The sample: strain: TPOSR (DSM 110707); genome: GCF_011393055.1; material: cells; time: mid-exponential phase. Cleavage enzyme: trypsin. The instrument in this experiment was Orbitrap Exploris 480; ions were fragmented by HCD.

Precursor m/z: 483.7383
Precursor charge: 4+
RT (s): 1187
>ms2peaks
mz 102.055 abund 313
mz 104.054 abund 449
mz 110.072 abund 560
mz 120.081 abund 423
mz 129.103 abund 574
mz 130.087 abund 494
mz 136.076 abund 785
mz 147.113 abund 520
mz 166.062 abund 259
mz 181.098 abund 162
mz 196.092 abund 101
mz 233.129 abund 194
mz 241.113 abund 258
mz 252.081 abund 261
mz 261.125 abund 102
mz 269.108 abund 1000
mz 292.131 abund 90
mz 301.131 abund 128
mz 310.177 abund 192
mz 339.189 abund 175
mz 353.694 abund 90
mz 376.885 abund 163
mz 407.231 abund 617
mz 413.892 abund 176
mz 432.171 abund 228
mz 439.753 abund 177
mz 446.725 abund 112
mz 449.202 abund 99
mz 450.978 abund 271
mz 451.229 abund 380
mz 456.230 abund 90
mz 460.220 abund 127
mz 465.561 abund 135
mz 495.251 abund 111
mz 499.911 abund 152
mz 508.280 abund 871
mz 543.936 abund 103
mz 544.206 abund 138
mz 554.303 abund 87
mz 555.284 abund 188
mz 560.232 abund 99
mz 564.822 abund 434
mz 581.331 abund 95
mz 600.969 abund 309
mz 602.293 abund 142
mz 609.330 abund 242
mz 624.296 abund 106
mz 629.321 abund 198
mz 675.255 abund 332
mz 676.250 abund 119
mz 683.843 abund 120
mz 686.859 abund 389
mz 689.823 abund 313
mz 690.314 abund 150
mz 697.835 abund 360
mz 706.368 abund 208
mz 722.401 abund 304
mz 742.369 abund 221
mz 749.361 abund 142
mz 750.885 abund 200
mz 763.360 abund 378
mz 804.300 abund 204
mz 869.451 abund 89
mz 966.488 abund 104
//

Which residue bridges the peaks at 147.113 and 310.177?
The match is tyrosine (Y): gap 163.064, residue mass 163.063.

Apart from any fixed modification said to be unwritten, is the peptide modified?
Nope.

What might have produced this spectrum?
MHYQDELHRPAFPYK
Confidence in the match: confident, 99%

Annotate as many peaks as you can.
147.113 y1 | 310.177 y2 | 407.231 y3 | 554.303 y4 | 722.401 y6 | 439.753 y7^2 | 508.280 y8^2 | 339.189 y8^3 | 564.822 y9^2 | 376.885 y9^3 | 686.859 y11^2 | 750.885 y12^2 | 555.284 y13^3 | 600.969 y14^3 | 450.978 y14^4 | 269.108 b2 | 432.171 b3 | 560.232 b4 | 675.255 b5 | 804.300 b6 | 689.823 b11^2 | 460.220 b11^3 | 763.360 b12^2 | 129.103 y1-H2O | 130.087 y1-NH3 | 742.369 y12-NH3^2 | 241.113 a2 | 233.129 internal PY-CO | 261.125 internal PY | 292.131 internal YQ | 301.131 internal HY | 102.055 immonium E | 104.054 immonium M | 110.072 immonium H | 120.081 immonium F | 136.076 immonium Y | 451.229 y14^4 isotope